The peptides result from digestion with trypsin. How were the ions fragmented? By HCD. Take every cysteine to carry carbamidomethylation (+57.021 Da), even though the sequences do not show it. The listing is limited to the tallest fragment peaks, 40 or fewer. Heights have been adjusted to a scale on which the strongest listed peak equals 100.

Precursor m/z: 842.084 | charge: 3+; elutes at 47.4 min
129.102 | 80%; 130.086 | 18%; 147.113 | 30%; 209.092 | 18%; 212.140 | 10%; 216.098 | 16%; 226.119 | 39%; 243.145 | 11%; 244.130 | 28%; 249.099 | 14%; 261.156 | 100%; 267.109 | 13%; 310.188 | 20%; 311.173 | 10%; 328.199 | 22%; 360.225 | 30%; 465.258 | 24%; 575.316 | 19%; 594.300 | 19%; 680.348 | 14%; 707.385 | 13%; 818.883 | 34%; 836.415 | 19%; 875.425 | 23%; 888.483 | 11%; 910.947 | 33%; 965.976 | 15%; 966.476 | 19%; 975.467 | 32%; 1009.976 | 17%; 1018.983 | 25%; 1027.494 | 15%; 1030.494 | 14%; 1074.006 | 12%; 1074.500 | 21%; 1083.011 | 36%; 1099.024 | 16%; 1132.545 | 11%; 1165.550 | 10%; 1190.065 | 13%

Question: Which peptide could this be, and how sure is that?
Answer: KAQHELEEAEERADIAESQVNK - confident, 99%

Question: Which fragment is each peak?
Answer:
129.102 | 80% [y1-H2O]; 130.086 | 18% [y1-NH3]; 147.113 | 30% [y1]; 209.092 | 18% [?]; 212.140 | 10% [?]; 216.098 | 16% [int(SQ)]; 226.119 | 39% [?]; 243.145 | 11% [y2-H2O]; 244.130 | 28% [y2-NH3]; 249.099 | 14% [int(HE-H2O)]; 261.156 | 100% [y2]; 267.109 | 13% [int(HE)]; 310.188 | 20% [b3-H2O]; 311.173 | 10% [b3-NH3]; 328.199 | 22% [b3]; 360.225 | 30% [y3]; 465.258 | 24% [b4]; 575.316 | 19% [y5]; 594.300 | 19% [b5]; 680.348 | 14% [y12++]; 707.385 | 13% [b6]; 818.883 | 34% [b14++]; 836.415 | 19% [?]; 875.425 | 23% [b15++]; 888.483 | 11% [y8]; 910.947 | 33% [b16++]; 965.976 | 15% [y17++]; 966.476 | 19% [y17++ M+1]; 975.467 | 32% [b17++]; 1009.976 | 17% [b18-H2O++]; 1018.983 | 25% [b18++]; 1027.494 | 15% [?]; 1030.494 | 14% [y18++]; 1074.006 | 12% [b19-H2O++]; 1074.500 | 21% [b19-NH3++]; 1083.011 | 36% [b19++]; 1099.024 | 16% [y19++]; 1132.545 | 11% [b20++]; 1165.550 | 10% [b10]; 1190.065 | 13% [y21-NH3++]

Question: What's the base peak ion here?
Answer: m/z 261.156 is labelled y2, which refers to the last 2 residues (NK), charge 1+.

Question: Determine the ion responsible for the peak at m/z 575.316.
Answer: m/z 575.316 is identified as y5, representing the last 5 residues (SQVNK), charge 1+.